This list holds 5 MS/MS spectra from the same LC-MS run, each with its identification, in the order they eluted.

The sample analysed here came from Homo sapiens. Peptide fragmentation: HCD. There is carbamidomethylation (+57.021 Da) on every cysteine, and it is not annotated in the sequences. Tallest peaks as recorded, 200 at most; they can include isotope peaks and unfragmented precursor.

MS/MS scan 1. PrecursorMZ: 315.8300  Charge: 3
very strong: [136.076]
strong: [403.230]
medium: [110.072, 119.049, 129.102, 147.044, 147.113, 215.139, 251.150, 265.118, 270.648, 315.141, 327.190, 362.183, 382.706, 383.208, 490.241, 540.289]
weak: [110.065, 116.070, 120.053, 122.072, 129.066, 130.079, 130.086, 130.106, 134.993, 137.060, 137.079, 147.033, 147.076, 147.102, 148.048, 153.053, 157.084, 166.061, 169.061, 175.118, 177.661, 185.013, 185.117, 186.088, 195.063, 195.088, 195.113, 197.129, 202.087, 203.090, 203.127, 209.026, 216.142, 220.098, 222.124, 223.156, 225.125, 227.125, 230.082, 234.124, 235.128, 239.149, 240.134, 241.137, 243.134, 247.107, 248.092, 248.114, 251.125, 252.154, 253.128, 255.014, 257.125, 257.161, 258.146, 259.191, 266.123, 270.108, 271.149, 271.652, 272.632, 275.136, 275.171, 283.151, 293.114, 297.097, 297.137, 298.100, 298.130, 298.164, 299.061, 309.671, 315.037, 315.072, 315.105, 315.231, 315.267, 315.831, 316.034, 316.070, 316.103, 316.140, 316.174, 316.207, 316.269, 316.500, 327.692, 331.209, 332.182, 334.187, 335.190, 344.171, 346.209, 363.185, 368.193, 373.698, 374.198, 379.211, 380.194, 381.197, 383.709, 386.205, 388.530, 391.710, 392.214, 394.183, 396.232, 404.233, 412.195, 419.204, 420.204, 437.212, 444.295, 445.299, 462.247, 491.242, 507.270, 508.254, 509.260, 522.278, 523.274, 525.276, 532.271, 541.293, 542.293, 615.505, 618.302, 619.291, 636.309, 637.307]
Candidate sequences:
- YEIHGAQK (0.99)
Theoretical neutral mass: 944.4716 Da | Residues whose order the peaks leave open: none
What each peak is: 147.113 is y1+, 275.171 is y2+, 346.209 is y3+, 403.230 is y4+, 540.289 is y5+, 270.648 is y5++, 327.190 is y6++, 391.710 is y7++, 293.114 is b2+, 129.102 is y1-H2O+, 130.086 is y1-NH3+, 257.161 is y2-H2O+, 258.146 is y2-NH3+, 386.205 is y4-NH3+, 382.706 is y7-H2O++, 265.118 is a2+, 315.831 is prec+++, 129.066 is internal GA, 195.088 is internal HG, 215.139 is internal EI-CO, 223.156 is internal IH-CO, 225.125 is internal EI-H2O, 243.134 is internal EI, 251.150 is internal IH, 257.125 is internal GAQ, 266.123 is internal HGA, 362.183 is internal EIH-H2O, 379.211 is internal IHGA, 380.194 is internal EIH, 394.183 is internal HGAQ, 437.212 is internal EIHG, 110.072 is H immonium, 136.076 is Y immonium, 130.106 is y1-H2O+ isotope, 137.079 is Y immonium isotope, 216.142 is internal EI-CO isotope, 252.154 is internal IH isotope, 271.149 is y5++ isotope, 271.652 is y5++ 2nd isotope, 327.692 is y6++ isotope, 363.185 is internal EIH-H2O isotope, 381.197 is internal EIH isotope, 383.208 is y7-H2O++ isotope, 383.709 is y7-H2O++ 2nd isotope, 392.214 is y7++ isotope, 404.233 is y4+ isotope, 541.293 is y5+ isotope, 542.293 is y5+ 2nd isotope

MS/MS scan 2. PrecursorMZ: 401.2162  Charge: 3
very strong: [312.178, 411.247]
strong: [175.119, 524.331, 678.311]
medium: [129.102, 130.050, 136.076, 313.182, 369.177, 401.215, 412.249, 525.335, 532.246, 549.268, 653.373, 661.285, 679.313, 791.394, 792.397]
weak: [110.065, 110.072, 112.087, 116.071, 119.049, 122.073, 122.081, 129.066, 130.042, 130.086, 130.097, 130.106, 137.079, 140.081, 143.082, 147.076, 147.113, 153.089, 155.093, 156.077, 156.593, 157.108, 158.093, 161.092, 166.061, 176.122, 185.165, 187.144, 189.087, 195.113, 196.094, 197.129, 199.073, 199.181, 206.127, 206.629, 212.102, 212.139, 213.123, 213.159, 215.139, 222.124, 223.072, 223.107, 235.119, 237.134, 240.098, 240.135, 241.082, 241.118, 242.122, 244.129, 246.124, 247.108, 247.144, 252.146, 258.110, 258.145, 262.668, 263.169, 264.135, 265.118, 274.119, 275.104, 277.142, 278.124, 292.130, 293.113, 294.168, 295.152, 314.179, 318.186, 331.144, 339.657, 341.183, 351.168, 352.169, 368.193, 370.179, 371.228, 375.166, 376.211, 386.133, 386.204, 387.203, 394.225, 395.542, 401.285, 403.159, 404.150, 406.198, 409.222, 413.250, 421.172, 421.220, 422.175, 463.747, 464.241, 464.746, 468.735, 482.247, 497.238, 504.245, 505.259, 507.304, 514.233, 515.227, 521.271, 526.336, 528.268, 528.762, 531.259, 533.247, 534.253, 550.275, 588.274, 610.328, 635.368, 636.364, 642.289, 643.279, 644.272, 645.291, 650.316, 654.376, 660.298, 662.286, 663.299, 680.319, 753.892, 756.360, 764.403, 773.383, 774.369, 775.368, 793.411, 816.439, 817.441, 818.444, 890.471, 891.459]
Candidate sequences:
- KEQYELVHR (0.99)
Theoretical neutral mass: 1200.6251 Da | Residues whose order the peaks leave open: K1-E2
What each peak is: 175.119 is y1+, 312.178 is y2+, 156.593 is y2++, 411.247 is y3+, 206.127 is y3++, 524.331 is y4+, 262.668 is y4++, 653.373 is y5+, 816.439 is y6+, 258.145 is b2+, 386.204 is b3+, 549.268 is b4+, 678.311 is b5+, 339.657 is b5++, 791.394 is b6+, 890.471 is b7+, 157.108 is y1-H2O+, 158.093 is y1-NH3+, 294.168 is y2-H2O+, 295.152 is y2-NH3+, 507.304 is y4-NH3+, 635.368 is y5-H2O+, 318.186 is y5-H2O++, 463.747 is y7-H2O++, 464.241 is y7-NH3++, 528.268 is y8-H2O++, 528.762 is y8-NH3++, 240.135 is b2-H2O+, 241.118 is b2-NH3+, 368.193 is b3-H2O+, 369.177 is b3-NH3+, 531.259 is b4-H2O+, 532.246 is b4-NH3+, 660.298 is b5-H2O+, 661.285 is b5-NH3+, 331.144 is b5-NH3++, 773.383 is b6-H2O+, 774.369 is b6-NH3+, 505.259 is b8-H2O++, 521.271 is a4+, 650.316 is a5+, 395.542 is prec-NH3+++, 401.215 is prec+++, 185.165 is internal LV-CO, 213.159 is internal LV, 237.134 is internal VH, 240.098 is internal EQ-H2O, 258.110 is internal EQ, 264.135 is internal QY-CO, 265.118 is internal YE-CO, 275.104 is internal YE-H2O, 292.130 is internal QY, 293.113 is internal YE, 403.159 is internal EQY-H2O, 406.198 is internal YEL, 421.172 is internal EQY, 534.253 is internal QYEL, 110.072 is H immonium, 112.087 is R-NH3 immonium, 136.076 is Y immonium, 137.079 is Y immonium isotope, 176.122 is y1+ isotope, 206.629 is y3++ isotope, 242.122 is b2-NH3+ isotope, 263.169 is y4++ isotope, 313.182 is y2+ isotope, 370.179 is b3-NH3+ isotope, 412.249 is y3+ isotope, 413.250 is y3+ 2nd isotope, 422.175 is internal EQY isotope, 464.746 is y7-NH3++ isotope, 525.335 is y4+ isotope, 526.336 is y4+ 2nd isotope, 533.247 is b4-NH3+ isotope, 550.275 is b4+ isotope, 654.376 is y5+ isotope, 662.286 is b5-NH3+ isotope, 679.313 is b5+ isotope, 680.319 is b5+ 2nd isotope, 775.368 is b6-NH3+ isotope, 792.397 is b6+ isotope, 817.441 is y6+ isotope, 818.444 is y6+ 2nd isotope

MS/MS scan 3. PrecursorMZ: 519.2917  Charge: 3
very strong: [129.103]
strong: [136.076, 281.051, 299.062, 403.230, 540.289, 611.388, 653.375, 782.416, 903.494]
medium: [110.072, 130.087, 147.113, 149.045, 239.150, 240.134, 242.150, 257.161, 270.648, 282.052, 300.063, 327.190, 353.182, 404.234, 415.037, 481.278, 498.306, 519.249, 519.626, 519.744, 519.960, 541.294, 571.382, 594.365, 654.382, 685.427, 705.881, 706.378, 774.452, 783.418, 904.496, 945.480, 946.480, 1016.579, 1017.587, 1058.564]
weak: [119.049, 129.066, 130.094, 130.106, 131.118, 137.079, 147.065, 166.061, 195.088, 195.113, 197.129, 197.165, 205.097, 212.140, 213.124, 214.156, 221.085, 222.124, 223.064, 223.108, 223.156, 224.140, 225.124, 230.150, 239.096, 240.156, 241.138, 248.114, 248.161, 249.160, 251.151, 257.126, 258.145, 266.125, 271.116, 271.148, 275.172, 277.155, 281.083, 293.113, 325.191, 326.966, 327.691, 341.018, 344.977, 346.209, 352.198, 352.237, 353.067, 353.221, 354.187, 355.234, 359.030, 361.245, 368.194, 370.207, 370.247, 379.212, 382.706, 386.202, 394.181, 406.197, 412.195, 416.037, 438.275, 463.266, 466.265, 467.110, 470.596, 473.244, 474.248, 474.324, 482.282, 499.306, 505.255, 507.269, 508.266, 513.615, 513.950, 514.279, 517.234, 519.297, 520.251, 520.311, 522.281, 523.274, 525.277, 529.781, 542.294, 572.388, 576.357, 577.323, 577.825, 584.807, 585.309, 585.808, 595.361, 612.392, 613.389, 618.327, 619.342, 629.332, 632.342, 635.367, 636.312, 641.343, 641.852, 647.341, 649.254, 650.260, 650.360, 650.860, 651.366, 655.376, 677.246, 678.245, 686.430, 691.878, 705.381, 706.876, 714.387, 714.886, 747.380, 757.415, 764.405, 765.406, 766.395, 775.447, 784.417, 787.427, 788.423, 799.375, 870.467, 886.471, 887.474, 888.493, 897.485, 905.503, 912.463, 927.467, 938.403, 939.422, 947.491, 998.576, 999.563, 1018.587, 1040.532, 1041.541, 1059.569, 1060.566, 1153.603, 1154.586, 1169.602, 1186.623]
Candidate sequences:
- KQLQLYEIHGAQK (0.99)
Theoretical neutral mass: 1554.8518 Da | Residues whose order the peaks leave open: none
What each peak is: 147.113 is y1+, 275.172 is y2+, 346.209 is y3+, 403.230 is y4+, 540.289 is y5+, 270.648 is y5++, 653.375 is y6+, 327.190 is y6++, 782.416 is y7+, 945.480 is y8+, 473.244 is y8++, 1058.564 is y9+, 529.781 is y9++, 1186.623 is y10+, 650.360 is y11++, 714.387 is y12++, 257.161 is b2+, 370.247 is b3+, 498.306 is b4+, 611.388 is b5+, 774.452 is b6+, 903.494 is b7+, 1016.579 is b8+, 577.323 is b9++, 705.381 is b12++, 129.103 is y1-H2O+, 130.087 is y1-NH3+, 258.145 is y2-NH3+, 386.202 is y4-NH3+, 764.405 is y7-H2O+, 382.706 is y7-H2O++, 927.467 is y8-H2O+, 1041.541 is y9-NH3+, 1169.602 is y10-NH3+, 584.807 is y10-H2O++, 239.150 is b2-H2O+, 240.134 is b2-NH3+, 352.237 is b3-H2O+, 353.221 is b3-NH3+, 481.278 is b4-NH3+, 594.365 is b5-NH3+, 379.212 is b6-NH3++, 886.471 is b7-NH3+, 998.576 is b8-H2O+, 632.342 is b11-H2O++, 513.615 is prec-NH3+++, 129.066 is internal GA, 195.088 is internal HG, 214.156 is internal QL-CO, 223.156 is internal IH-CO, 242.150 is internal QL, 249.160 is internal LY-CO, 251.151 is internal IH, 257.126 is internal GAQ, 266.125 is internal HGA, 277.155 is internal LY, 293.113 is internal YE, 355.234 is internal LQL, 370.207 is internal QLQ, 394.181 is internal HGAQ, 406.197 is internal LYE, 110.072 is H immonium, 136.076 is Y immonium, 130.106 is y1-H2O+ isotope, 137.079 is Y immonium isotope, 240.156 is b2-H2O+ isotope, 241.138 is b2-NH3+ isotope, 271.148 is y5++ isotope, 327.691 is y6++ isotope, 404.234 is y4+ isotope, 482.282 is b4-NH3+ isotope, 499.306 is b4+ isotope, 513.950 is prec-NH3+++ isotope, 541.294 is y5+ isotope, 542.294 is y5+ 2nd isotope, 577.825 is b9++ isotope, 585.309 is y10-H2O++ isotope, 612.392 is b5+ isotope, 650.860 is y11++ isotope, 651.366 is y11++ 2nd isotope, 654.382 is y6+ isotope, 705.881 is b12++ isotope, 706.378 is b12++ 2nd isotope, 706.876 is b12++ 3rd isotope, 714.886 is y12++ isotope, 765.406 is y7-H2O+ isotope, 783.418 is y7+ isotope, 784.417 is y7+ 2nd isotope, 887.474 is b7-NH3+ isotope, 904.496 is b7+ isotope, 905.503 is b7+ 2nd isotope, 946.480 is y8+ isotope, 947.491 is y8+ 2nd isotope, 1017.587 is b8+ isotope, 1018.587 is b8+ 2nd isotope, 1059.569 is y9+ isotope, 1060.566 is y9+ 2nd isotope

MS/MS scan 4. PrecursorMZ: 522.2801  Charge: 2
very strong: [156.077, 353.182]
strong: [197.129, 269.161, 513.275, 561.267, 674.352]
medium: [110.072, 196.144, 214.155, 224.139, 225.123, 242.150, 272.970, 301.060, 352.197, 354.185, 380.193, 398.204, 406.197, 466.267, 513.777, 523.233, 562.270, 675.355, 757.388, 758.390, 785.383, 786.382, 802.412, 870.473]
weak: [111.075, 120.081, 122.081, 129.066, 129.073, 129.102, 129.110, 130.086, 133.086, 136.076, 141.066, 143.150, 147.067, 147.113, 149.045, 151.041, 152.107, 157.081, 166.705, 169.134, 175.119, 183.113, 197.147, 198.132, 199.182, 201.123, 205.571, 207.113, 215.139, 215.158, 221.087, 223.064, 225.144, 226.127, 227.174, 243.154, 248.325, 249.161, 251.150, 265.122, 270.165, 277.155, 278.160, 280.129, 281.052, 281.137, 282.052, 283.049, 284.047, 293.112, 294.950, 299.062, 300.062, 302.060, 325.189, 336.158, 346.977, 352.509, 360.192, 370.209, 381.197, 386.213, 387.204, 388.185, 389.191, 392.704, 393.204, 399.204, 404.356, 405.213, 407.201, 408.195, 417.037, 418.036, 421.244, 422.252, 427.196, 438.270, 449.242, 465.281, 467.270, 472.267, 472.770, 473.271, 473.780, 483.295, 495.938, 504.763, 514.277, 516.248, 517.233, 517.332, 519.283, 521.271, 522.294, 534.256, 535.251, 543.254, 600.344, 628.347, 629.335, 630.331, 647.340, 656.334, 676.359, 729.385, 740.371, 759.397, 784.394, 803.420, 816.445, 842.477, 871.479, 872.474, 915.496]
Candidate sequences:
- QLQLYEIH (0.99)
Theoretical neutral mass: 1042.5447 Da | Residues whose order the peaks leave open: none
What each peak is: 156.077 is y1+, 269.161 is y2+, 398.204 is y3+, 561.267 is y4+, 281.137 is y4++, 674.352 is y5+, 802.412 is y6+, 915.496 is y7+, 242.150 is b2+, 370.209 is b3+, 483.295 is b4+, 251.150 is y2-H2O+, 380.193 is y3-H2O+, 543.254 is y4-H2O+, 784.394 is y6-H2O+, 785.383 is y6-NH3+, 392.704 is y6-H2O++, 449.242 is y7-H2O++, 224.139 is b2-H2O+, 225.123 is b2-NH3+, 352.197 is b3-H2O+, 353.182 is b3-NH3+, 465.281 is b4-H2O+, 466.267 is b4-NH3+, 628.347 is b5-H2O+, 629.335 is b5-NH3+, 757.388 is b6-H2O+, 870.473 is b7-H2O+, 214.155 is a2+, 513.275 is prec-H2O++, 249.161 is internal LY-CO, 277.155 is internal LY, 293.112 is internal YE, 388.185 is internal LYE-H2O, 405.213 is internal QLY, 406.197 is internal LYE, 519.283 is internal LYEI, 534.256 is internal QLYE, 110.072 is H immonium, 136.076 is Y immonium, 111.075 is H immonium isotope, 157.081 is y1+ isotope, 215.158 is a2+ isotope, 225.144 is b2-H2O+ isotope, 226.127 is b2-NH3+ isotope, 243.154 is b2+ isotope, 270.165 is y2+ isotope, 278.160 is internal LY isotope, 354.185 is b3-NH3+ isotope, 381.197 is y3-H2O+ isotope, 389.191 is internal LYE-H2O isotope, 393.204 is y6-H2O++ isotope, 399.204 is y3+ isotope, 407.201 is internal LYE isotope, 467.270 is b4-NH3+ isotope, 513.777 is prec-H2O++ isotope, 514.277 is prec-H2O++ 2nd isotope, 562.270 is y4+ isotope, 675.355 is y5+ isotope, 676.359 is y5+ 2nd isotope, 758.390 is b6-H2O+ isotope, 759.397 is b6-H2O+ 2nd isotope, 786.382 is y6-NH3+ isotope, 803.420 is y6+ isotope, 871.479 is b7-H2O+ isotope

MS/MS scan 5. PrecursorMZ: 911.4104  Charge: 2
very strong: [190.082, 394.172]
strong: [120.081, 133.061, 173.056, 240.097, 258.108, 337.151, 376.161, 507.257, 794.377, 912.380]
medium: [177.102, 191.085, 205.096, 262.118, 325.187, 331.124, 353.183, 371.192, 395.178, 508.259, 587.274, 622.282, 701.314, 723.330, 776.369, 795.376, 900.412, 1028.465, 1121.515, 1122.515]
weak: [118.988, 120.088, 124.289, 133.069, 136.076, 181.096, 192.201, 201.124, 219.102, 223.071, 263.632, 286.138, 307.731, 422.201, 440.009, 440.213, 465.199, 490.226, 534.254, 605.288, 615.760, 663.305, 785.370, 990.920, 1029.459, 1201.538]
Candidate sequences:
- EQISENPTEATDIGFGN (0.99)
Theoretical neutral mass: 1820.8065 Da | Residues whose order the peaks leave open: E1-Q2, S4-E5, P7-E9
What each peak is: 133.061 is y1+, 190.082 is y2+, 337.151 is y3+, 394.172 is y4+, 507.257 is y5+, 622.282 is y6+, 723.330 is y7+, 794.377 is y8+, 1121.515 is y11+, 258.108 is b2+, 371.192 is b3+, 587.274 is b5+, 701.314 is b6+, 1028.465 is b9+, 173.056 is y2-NH3+, 376.161 is y4-H2O+, 490.226 is y5-NH3+, 776.369 is y8-H2O+, 240.097 is b2-H2O+, 353.183 is b3-H2O+, 440.213 is b4-H2O+, 177.102 is internal GF-CO, 201.124 is internal IS, 205.096 is internal GF, 262.118 is internal GFG, 286.138 is internal DIG, 331.124 is internal SEN, 120.081 is F immonium, 191.085 is y2+ isotope, 395.178 is y4+ isotope, 508.259 is y5+ isotope, 795.376 is y8+ isotope, 1029.459 is b9+ isotope, 1122.515 is y11+ isotope